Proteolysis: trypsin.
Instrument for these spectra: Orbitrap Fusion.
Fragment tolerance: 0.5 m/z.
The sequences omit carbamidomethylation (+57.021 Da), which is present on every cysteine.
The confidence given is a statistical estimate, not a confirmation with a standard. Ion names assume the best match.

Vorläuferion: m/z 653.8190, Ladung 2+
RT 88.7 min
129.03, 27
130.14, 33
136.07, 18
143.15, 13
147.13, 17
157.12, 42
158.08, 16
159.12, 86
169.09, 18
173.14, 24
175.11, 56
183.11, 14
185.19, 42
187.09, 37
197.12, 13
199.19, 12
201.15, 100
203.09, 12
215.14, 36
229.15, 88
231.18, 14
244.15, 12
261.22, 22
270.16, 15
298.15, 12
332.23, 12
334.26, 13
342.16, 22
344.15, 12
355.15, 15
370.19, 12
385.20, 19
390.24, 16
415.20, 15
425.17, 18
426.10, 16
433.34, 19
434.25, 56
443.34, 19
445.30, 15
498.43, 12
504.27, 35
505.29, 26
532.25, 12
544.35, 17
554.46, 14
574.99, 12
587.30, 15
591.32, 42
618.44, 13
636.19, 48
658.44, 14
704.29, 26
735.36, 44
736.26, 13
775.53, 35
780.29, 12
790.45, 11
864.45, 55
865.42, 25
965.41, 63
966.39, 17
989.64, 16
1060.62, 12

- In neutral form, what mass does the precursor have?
  1305.623 Da, which is the difference m/z − 1.00728 multiplied by 2.

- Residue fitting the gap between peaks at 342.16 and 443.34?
  The step is 101.18; threonine (T) has residue mass 101.05 and matches it.

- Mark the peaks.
  y1 +R = 175.11; y4 +GMA = 434.25; y6 +SD = 636.19; y7 +V = 735.36; y8 +E = 864.45; y9 +T = 965.41; b2 +DL = 229.15; b3 +L = 342.16; b4 +T = 443.34; y1-18 = 157.12; y5-17 = 532.25; b4-18 = 425.17; a2 = 201.15; a4 = 415.20; a5 = 544.35; y7 13C = 736.26; y8 13C = 865.42; y9 13C = 966.39

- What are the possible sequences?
  DLLTEVSDGMAR
Certainty: near certain

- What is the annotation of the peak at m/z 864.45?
  The ion observed at m/z 864.45 is y8. It represents the last 8 residues (EVSDGMAR), charge 1+.